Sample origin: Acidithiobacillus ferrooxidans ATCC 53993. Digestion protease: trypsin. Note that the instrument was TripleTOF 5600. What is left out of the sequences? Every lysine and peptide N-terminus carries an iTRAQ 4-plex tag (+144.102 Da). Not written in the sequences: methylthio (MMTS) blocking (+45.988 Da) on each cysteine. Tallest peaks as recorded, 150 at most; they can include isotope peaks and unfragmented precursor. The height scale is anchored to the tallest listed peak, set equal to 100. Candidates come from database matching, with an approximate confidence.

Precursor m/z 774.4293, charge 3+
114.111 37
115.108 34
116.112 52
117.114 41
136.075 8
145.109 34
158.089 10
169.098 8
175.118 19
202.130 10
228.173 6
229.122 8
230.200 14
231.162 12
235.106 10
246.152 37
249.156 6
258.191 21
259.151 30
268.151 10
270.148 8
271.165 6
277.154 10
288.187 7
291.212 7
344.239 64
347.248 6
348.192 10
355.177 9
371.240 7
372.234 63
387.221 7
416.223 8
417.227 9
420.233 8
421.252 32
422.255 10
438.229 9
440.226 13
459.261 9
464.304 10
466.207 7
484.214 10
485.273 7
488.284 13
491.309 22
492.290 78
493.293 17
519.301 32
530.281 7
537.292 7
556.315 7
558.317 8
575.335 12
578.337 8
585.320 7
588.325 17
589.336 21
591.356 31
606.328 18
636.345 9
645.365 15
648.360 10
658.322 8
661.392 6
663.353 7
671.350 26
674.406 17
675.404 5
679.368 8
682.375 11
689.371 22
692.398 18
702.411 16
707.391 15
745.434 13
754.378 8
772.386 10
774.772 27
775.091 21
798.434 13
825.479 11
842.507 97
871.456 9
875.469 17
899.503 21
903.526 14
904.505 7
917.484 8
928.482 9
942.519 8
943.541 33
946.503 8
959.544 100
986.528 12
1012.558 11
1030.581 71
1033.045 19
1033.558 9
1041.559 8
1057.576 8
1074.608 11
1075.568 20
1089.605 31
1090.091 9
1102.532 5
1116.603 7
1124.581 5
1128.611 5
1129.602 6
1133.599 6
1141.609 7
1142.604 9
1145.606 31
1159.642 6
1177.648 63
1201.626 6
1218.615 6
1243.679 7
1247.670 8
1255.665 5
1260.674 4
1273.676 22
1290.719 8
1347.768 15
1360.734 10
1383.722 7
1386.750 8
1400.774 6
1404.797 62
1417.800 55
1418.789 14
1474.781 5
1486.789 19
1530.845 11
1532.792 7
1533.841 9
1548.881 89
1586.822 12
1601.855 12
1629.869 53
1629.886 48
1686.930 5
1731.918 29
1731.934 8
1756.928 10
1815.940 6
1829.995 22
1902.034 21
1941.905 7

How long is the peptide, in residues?
The peptide has 19 residues.

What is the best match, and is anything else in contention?
LYAVTPDKADGSILTLEAR, probability 0.98

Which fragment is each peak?
reporter 114.111
reporter 115.108
reporter 116.112
reporter 117.114
Y immonium 136.075
intact tag 145.109
y1-NH3 158.089
y1 175.118
a1 230.200
y2 246.152
b1 258.191
b2 421.252
b2 M+1 422.255
int(DKA) 459.261
y4 488.284
b3 492.290
b3 M+1 493.293
int(PDKA) 556.315
b4 591.356
b5 692.398
y6 702.411
y9-NH3 942.519
y9 959.544
y11 1145.606
b8-NH3 1159.642
y12-NH3 1400.774
y12 1417.800
b13-H2O 1601.855
y14 1629.886
y16 1829.995
Likely also present: GGLFSTPAVSTVIR (2+), giving b2 259.151, b3 372.234, b4 519.301, b5 606.328, y8 842.507, b8 875.469, y10 1030.581, y11 1177.648